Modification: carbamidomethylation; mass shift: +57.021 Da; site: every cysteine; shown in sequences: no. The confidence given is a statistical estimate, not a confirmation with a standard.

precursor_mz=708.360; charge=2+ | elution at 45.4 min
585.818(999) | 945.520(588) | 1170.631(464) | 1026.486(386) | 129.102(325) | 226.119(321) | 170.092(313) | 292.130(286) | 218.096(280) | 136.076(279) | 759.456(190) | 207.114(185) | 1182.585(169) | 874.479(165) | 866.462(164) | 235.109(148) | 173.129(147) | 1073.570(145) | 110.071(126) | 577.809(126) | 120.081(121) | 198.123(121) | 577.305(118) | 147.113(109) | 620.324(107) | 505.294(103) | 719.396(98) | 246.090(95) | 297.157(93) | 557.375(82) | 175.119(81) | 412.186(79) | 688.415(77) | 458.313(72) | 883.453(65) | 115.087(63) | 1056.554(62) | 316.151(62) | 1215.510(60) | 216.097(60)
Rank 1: NMPQADAMVLVAR
How sure: secure
Other possibilities: n/a
PTMs: none
Molecular formula: C59H102N18O18S2
Explained intensity: 54%
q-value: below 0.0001
From protein: Nuclear receptor coactivator 5 (NCOA5, Q9HCD5)
Location: 280-292
Protein's organism: Homo sapiens
Precursor neutral mass: 1414.705 Da
Order taken from the database: N1-M2, L10-A12
What each peak is: 175.12 y1; 198.12 internal PQ-CO; 218.10 a2; 226.12 internal PQ; 246.09 b2; 297.16 internal PQA; 458.31 y4; 557.38 y5; 577.31 y11-NH3++; 577.81 y11-NH3++ M+1; 585.82 y11++; 688.42 y6; 759.46 y7; 874.48 y8; 945.52 y9; 1056.55 y10-NH3; 1073.57 y10; 1170.63 y11

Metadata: Species: Homo sapiens. Sample details: material: cell lysate affinity pull-down. The digest was prepared with trypsin. MS/MS on Q Exactive Plus, fragmentation by HCD.